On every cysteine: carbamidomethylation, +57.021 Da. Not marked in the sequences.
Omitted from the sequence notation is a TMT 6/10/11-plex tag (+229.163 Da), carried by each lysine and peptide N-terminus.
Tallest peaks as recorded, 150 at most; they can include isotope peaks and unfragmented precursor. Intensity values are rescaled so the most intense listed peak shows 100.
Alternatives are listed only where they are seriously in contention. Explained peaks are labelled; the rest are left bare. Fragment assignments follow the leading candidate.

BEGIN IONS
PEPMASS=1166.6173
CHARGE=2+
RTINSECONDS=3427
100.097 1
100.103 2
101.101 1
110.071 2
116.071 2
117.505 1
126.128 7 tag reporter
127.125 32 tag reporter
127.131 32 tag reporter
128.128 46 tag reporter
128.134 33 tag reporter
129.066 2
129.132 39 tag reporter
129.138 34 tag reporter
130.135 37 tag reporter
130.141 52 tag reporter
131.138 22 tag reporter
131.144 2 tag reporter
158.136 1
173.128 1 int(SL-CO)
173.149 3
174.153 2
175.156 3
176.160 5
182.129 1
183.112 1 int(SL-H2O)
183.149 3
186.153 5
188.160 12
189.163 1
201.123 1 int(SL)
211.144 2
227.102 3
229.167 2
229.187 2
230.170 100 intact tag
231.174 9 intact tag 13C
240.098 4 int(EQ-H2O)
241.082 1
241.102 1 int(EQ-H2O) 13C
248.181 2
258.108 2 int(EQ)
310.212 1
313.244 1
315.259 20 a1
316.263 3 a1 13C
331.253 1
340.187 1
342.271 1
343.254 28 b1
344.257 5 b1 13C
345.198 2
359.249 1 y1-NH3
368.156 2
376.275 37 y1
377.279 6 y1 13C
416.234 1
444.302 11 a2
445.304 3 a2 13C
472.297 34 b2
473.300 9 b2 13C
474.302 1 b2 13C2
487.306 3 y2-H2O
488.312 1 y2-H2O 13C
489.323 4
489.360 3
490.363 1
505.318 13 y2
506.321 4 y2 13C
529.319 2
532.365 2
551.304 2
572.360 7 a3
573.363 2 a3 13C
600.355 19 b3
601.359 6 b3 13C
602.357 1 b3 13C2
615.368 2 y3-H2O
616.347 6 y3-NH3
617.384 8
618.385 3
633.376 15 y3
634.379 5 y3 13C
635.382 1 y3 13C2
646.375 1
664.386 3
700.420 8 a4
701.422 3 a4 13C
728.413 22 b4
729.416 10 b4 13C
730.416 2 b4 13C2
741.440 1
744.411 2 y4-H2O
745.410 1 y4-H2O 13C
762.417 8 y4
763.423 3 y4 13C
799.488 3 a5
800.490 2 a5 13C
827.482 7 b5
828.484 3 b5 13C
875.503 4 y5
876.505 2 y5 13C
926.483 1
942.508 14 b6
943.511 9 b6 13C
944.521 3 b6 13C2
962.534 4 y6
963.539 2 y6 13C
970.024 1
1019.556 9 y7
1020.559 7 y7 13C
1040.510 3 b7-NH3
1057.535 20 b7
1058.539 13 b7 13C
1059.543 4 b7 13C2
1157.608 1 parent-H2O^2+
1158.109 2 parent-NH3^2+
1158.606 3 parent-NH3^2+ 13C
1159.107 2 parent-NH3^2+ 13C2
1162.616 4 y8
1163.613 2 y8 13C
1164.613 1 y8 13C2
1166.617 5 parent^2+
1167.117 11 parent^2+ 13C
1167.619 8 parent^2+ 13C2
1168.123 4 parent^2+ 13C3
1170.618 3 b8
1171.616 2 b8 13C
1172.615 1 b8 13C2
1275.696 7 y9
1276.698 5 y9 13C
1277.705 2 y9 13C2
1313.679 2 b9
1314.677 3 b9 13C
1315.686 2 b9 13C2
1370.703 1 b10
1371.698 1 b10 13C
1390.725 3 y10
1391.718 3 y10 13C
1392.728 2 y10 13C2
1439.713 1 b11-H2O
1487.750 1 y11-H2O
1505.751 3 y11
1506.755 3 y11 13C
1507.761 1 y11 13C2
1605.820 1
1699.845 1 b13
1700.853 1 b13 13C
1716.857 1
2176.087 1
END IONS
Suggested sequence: LEQQVDDLE[Methyl]GSLEQEK, 90%
Mass error: -0.5 ppm
Share of listed intensity explained: 90%
Measured neutral mass: 2331.220 Da
Residues whose order the peaks leave open: none

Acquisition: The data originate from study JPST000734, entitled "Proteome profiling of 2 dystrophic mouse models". The biological material was derived from Mus musculus. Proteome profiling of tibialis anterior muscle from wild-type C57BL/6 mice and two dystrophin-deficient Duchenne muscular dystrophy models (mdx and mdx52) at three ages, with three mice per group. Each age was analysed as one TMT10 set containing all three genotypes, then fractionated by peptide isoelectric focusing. The sample: strain: C57BL/6 background; material: tibialis anterior muscle; health: mixed: healthy and Duchenne muscular dystrophy models; time: 16 weeks of age; multiplexed genotypes: wild type, mdx, mdx52 (3 mice each); fraction: IEF fraction 08. Proteolytic enzyme: trypsin. Fragmentation: HCD; instrument: Q Exactive.